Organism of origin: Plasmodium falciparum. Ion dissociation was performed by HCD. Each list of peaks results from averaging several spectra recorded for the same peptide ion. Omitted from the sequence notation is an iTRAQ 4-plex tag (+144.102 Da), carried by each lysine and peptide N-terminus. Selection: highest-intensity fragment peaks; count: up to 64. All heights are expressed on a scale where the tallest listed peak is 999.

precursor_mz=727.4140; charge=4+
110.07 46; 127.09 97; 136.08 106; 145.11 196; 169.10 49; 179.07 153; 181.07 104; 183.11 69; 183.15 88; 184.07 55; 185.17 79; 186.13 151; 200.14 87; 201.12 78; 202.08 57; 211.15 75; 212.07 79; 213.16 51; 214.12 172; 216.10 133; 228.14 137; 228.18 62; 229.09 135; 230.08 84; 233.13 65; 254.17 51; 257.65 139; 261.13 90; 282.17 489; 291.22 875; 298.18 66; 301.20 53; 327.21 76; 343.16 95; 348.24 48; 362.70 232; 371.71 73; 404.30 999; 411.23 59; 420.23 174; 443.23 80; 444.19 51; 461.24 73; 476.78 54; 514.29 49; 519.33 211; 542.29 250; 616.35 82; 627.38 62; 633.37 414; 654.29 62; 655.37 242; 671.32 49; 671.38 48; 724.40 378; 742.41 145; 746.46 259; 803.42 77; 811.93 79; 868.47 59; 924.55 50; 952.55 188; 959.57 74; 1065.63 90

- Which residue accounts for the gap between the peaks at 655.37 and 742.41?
  They sit 87.04 apart, and that matches serine (S) (residue mass 87.03).

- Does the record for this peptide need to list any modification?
  No, nothing to report.

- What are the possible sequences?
  HPYISPLINNNTNILVNVLNDLK
Conf.: 0.99
Not ruled out: none in contention

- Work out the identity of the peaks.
  imm H 110.07, imm Y 136.08, intact tag 145.11, int. IS-H2O 183.11, int. PL-CO 183.15, int. LV-CO 185.17, int. VN-CO 186.13, int. IN-CO 200.14, int. IS 201.12, int. ND-CO 202.08, int. PL 211.15, int. LV 213.16, int. VN 214.12, int. NT 216.10, int. IN 228.14, int. NN 229.09, int. ND 230.08, int. PY-CO 233.13, a1 254.17, int. PY 261.13, b1 282.17, y1 291.22, int. ISP 298.18, int. LVN 327.21, int. LND 343.16, b5-H2O++ 362.70, b5++ 371.71, y2 404.30, b6-H2O++ 411.23, b6++ 420.23, int. NTNI 443.23, int. NNNT 444.19, int. PYIS 461.24, b7++ 476.78, a3 514.29, y3 519.33, b3 542.29, y4-NH3 616.35, a4 627.38, y4 633.37, b4 655.37, int. PYISPL 671.38, b5-H2O 724.40, b5 742.41, y5 746.46, b13-NH3++ 803.42, b13++ 811.93, b14++ 868.47, a7 924.55, b7 952.55, y7 959.57, b8 1065.63